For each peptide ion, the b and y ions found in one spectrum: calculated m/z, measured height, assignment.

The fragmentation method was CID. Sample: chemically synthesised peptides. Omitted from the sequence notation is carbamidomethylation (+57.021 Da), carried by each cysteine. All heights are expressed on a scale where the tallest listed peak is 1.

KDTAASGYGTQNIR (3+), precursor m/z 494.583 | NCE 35
175.119,0.13 y(1)
244.129,0.04 b(2)
288.203,0.17 y(2)
316.156,0.17 b(7)++
345.177,0.35 b(3)
397.688,0.39 b(8)++
402.246,0.43 y(3)
416.214,0.09 b(4)
426.198,0.26 b(9)++
454.733,0.13 y(8)++
476.722,1.00 b(10)++
487.251,0.17 b(5)
530.305,0.39 y(4)
540.751,0.22 b(11)++
574.283,0.22 b(6)
597.773,0.17 b(12)++
631.305,1.00 b(7)
654.315,0.26 b(13)++
677.323,0.04 y(13)++
688.374,0.48 y(6)
794.368,0.52 b(8)
851.389,0.13 b(9)

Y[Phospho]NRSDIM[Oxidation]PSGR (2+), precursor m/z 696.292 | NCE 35
232.140,0.03 y(2)
319.172,0.02 y(3)
358.080,0.02 b(2)
415.166,0.01 b(6)++
416.225,0.58 y(4)
488.683,0.02 b(7)++
514.181,0.20 b(3)
517.756,0.15 y(9)++
537.210,0.02 b(8)++
563.261,0.21 y(5)
574.777,0.05 y(10)++
580.726,0.03 b(9)++
601.213,0.16 b(4)
609.236,0.04 b(10)++
676.345,0.73 y(6)
716.240,1.00 b(5)
791.372,0.10 y(7)
829.324,0.32 b(6)
878.404,0.18 y(8)
976.359,0.50 b(7)
1160.444,0.01 b(9)
1217.466,0.02 b(10)

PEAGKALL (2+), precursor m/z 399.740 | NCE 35
132.102,0.06 y(1)
227.103,0.47 b(2)
245.186,0.06 y(2)
277.650,0.01 b(6)++
286.692,0.02 y(6)++
298.140,0.15 b(3)
334.192,0.54 b(7)++
355.161,0.03 b(4)
444.318,0.02 y(4)
483.256,0.13 b(5)
501.340,0.16 y(5)
554.293,0.08 b(6)
572.377,1.00 y(6)
667.377,0.15 b(7)
701.419,0.21 y(7)

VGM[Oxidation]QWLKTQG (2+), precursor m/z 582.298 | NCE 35
204.098,0.06 y(2)
304.133,0.04 b(3)
305.146,0.22 y(3)
430.228,0.03 b(7)++
430.735,0.01 y(7)++
432.191,0.13 b(4)
433.241,0.71 y(4)
480.752,0.14 b(8)++
504.253,0.35 y(8)++
532.763,0.12 y(9)++
544.781,1.00 b(9)++
546.325,0.51 y(5)
618.270,0.24 b(5)
731.354,0.76 b(6)
732.404,0.57 y(6)
859.449,0.39 b(7)
860.462,0.32 y(7)
960.497,0.47 b(8)
1064.519,0.03 y(9)

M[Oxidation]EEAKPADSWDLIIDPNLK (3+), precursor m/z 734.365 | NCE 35
406.128,0.02 b(3)
463.289,0.02 y(8)++
471.293,0.25 y(4)
477.165,0.04 b(4)
581.248,0.05 b(10)++
586.320,0.40 y(5)
605.260,0.11 b(5)
613.843,0.02 y(10)++
638.761,0.44 b(11)++
657.359,0.02 y(11)++
695.303,0.58 b(12)++
699.404,1.00 y(6)
702.313,0.02 b(6)
714.872,0.02 y(12)++
751.845,0.36 b(13)++
773.350,0.01 b(7)
808.387,0.30 b(14)++
812.488,0.41 y(7)
865.901,0.29 b(15)++
888.377,0.04 b(8)
898.483,0.09 y(16)++
914.427,0.02 b(16)++
925.572,0.11 y(8)
963.004,0.06 y(17)++
971.449,0.02 b(17)++
975.409,0.07 b(9)
1027.991,0.16 b(18)++
1040.599,0.08 y(9)
1161.488,0.02 b(10)
1276.515,0.02 b(11)
1389.599,0.02 b(12)

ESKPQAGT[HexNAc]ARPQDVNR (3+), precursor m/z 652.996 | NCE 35
388.230,0.10 y(3)
631.316,0.02 y(5)
641.325,0.14 b(6)
658.831,0.03 y(10)++
694.350,0.04 y(11)++
728.369,0.02 y(6)
758.379,0.03 y(12)++
785.379,0.03 b(13)++
806.906,1.00 y(13)++
870.953,0.02 y(14)++

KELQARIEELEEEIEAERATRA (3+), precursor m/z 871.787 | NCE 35
287.675,0.38 y(5)++
347.204,0.15 y(3)
352.196,0.23 y(6)++
387.714,0.69 y(7)++
418.241,0.23 y(4)
484.780,0.15 b(8)++
508.778,0.85 y(9)++
549.301,0.15 b(9)++
570.325,0.08 b(5)
573.299,0.69 y(10)++
574.342,0.23 y(5)
605.843,0.15 b(10)++
637.820,0.54 y(11)++
670.364,0.38 b(11)++
702.342,0.15 y(12)++
726.426,0.38 b(6)
734.886,0.23 b(12)++
758.884,0.92 y(13)++
774.422,0.23 y(7)
799.407,0.92 b(13)++
823.405,1.00 y(14)++
839.510,0.38 b(7)
855.949,0.31 b(14)++
887.926,0.31 y(15)++
920.470,0.15 b(15)++
944.468,0.69 y(16)++
968.552,0.54 b(8)
1016.548,0.08 y(9)
1020.510,0.15 b(17)++
1022.519,0.15 y(17)++
1058.037,0.15 y(18)++
1097.595,0.62 b(9)
1098.561,0.69 b(18)++
1134.079,0.23 b(19)++
1178.609,0.15 y(20)++
1184.603,0.23 b(20)++
1210.679,0.23 b(10)
1339.722,0.54 b(11)
1468.764,0.23 b(12)
1597.807,0.31 b(13)
1839.933,0.15 b(15)